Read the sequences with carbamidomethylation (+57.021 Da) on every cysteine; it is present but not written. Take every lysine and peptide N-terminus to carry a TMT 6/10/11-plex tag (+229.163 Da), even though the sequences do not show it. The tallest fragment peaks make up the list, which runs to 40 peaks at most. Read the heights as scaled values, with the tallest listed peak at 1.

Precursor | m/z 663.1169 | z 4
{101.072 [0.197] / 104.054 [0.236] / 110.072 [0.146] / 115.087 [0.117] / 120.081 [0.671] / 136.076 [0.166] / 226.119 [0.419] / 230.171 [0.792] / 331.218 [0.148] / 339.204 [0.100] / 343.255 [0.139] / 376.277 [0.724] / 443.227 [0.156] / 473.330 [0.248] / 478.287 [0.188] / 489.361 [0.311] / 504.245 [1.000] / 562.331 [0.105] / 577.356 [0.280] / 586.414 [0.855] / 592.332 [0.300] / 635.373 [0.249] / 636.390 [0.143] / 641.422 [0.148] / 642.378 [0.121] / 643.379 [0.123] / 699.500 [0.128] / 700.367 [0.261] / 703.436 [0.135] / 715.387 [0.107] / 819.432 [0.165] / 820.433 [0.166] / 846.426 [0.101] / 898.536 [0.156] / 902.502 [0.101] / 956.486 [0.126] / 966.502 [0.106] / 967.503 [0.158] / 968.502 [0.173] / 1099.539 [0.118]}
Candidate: CNPVQGAMYSFPQIQLPLK (prob. 90%)
PTMs: only the fixed ones | Theoretical neutral mass: 2648.4224 Da | Error: +6.1 ppm | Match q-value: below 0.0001 | Taxon: Mus musculus | Measured neutral mass: 2648.438 Da | Residues whose order the peaks leave open: C1-N2, P3-V4, Q5-A7, M8-Q15
Explained peaks: 101.072 -> immonium Q, 104.054 -> immonium M, 120.081 -> immonium F, 136.076 -> immonium Y, 226.119 -> int(PQ), 230.171 -> tag ion, 339.204 -> int(PQI), 376.277 -> y1, 489.361 -> y2, 504.245 -> b2, 586.414 -> y3, 699.500 -> y4, 700.367 -> b4, 902.502 -> y14-H2O++, 956.486 -> b7

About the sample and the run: The sample was obtained from Mus musculus. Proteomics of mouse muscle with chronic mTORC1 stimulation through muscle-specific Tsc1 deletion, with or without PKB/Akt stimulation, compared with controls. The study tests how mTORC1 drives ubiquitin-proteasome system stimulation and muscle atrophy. Gastrocnemius or tibialis anterior lysed in SDC, trypsin digested, TMT 10-plex labeled, high-pH fractionated into 12 fractions; nanoLC (EASY-nLC 1000, C18, 90 min gradient) on Q Exactive HF, HCD. The proteins were cleaved with trypsin. Instrument for these spectra: Q Exactive HF.